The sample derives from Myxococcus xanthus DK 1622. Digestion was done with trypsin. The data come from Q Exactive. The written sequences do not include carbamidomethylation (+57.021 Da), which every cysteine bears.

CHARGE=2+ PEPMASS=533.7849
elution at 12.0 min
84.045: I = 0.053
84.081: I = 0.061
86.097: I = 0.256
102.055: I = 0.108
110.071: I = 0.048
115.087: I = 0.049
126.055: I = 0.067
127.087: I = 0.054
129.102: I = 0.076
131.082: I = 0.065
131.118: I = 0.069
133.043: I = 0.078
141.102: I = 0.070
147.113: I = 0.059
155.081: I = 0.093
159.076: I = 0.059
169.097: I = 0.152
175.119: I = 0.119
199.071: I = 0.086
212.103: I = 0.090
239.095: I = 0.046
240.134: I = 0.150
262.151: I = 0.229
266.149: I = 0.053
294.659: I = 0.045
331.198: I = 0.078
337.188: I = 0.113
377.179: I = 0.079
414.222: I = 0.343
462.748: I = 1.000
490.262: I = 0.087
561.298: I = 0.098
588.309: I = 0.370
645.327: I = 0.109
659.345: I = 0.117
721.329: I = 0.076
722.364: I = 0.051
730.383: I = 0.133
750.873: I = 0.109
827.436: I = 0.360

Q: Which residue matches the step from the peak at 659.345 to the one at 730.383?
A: With a residue mass of 71.037, alanine (A) matches the gap of 71.038.

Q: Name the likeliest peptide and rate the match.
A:
#1 AAPPAAPASSAR, probability 99%

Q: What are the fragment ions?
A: 462.75 -> y10 2+; 588.31 -> y6; 827.44 -> y9; 414.22 -> y9 2+; 169.10 -> int(AP); 240.13 -> b3; 730.38 -> y8; 175.12 -> y1; 659.35 -> y7; 337.19 -> b4; 141.10 -> int(AP-CO); 131.08 -> int(AS-CO); 159.08 -> int(AS); 266.15 -> int(APP); 115.09 -> a2; 294.66 -> y6 2+

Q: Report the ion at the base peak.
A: What appears at m/z 462.748 is y10 2+, namely the last 10 residues (PPAAPASSAR), charge 2+.